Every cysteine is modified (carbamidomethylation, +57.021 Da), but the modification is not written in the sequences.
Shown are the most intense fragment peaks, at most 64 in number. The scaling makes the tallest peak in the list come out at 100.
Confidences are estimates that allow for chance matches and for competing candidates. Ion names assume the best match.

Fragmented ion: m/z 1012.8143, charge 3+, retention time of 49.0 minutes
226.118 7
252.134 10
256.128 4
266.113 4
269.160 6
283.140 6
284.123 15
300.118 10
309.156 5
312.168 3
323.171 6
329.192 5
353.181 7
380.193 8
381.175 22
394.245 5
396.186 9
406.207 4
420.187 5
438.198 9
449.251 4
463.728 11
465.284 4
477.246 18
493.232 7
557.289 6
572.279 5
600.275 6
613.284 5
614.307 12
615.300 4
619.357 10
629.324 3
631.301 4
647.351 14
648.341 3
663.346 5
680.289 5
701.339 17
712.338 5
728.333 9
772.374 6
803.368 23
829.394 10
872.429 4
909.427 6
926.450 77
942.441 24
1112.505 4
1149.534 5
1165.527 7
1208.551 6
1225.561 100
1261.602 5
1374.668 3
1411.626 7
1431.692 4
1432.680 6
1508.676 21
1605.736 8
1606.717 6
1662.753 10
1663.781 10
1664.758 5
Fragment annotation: 329.192 [y3 +GPR], 557.289 [y5 +PM], 614.307 [y6 +G], 701.339 [y7 +S], 772.374 [y8 +A], 829.394 [y9 +G], 926.450 [y10 +P], 463.728 [y10++], 1112.505 [y12 +GE], 1225.561 [y13 +P(ox)], 613.284 [y13++], 1411.626 [y15 +GE], 1508.676 [y16 +P], 1605.736 [y17 +P], 803.368 [y17++], 1662.753 [y18 +G], 663.346 [b8], 1374.668 [b15], 1431.692 [b16 +G], 312.168 [y3-NH3], 909.427 [y10-NH3], 323.171 [b4-H2O], 226.118 [int. PQ], 252.134 [int. GPP], 266.113 [int. PGE-H2O], 283.140 [int. GPQ], 284.123 [int. PGE], 300.118 [int. GEP(ox)], 309.156 [int. GPPG], 380.193 [int. PGPQ], 381.175 [int. PPGE], 477.246 [int. PPGAPG]
Candidates, best first: {"GLP(ox)GPPGAPGPQGFQGPPGEP(ox)GEPGASGPMGPR": "very low, 25%", "GLPGPPGAP(ox)GPQGFQGPPGEP(ox)GEPGASGPMGPR": "very low, 10%"}
These differ only in where the modification sits.

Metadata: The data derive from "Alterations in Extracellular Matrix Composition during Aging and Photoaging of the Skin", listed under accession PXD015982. Sample species: Homo sapiens. Recorded for this sample: material: skin, hip. The peptides come from proteins digested with trypsin. Which instrument? LTQ Orbitrap Velos.